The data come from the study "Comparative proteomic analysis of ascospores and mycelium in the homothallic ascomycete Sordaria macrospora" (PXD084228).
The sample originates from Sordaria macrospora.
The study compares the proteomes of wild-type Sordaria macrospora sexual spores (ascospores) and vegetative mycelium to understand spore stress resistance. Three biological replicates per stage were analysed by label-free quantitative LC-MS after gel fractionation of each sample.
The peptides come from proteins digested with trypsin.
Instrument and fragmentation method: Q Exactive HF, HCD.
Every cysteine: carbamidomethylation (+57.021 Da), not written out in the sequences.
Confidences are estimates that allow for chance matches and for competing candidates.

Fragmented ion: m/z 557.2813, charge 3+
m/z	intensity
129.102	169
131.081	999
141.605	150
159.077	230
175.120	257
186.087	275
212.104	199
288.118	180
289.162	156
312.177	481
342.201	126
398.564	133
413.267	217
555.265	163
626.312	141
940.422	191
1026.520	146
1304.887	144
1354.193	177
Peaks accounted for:
- 175.120: y(1)
- 289.162: y(2)
- 555.265: y(4)
- 626.312: y(5)
- 1026.520: y(9)
- 159.077: b(2)
- 288.118: b(3)
- 131.081: a(2)
Ranked matches: {"SAESIRPFGVAHENR": "highly likely, 90%"}
Elemental formula: C71H112N24O23
Mass error: -6.7 ppm
Matched intensity: 50%
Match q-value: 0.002
Precursor neutral mass: 1668.822 Da
Residues the ladder does not order: S1-A2, S4-R6, P7-V10, H12-E13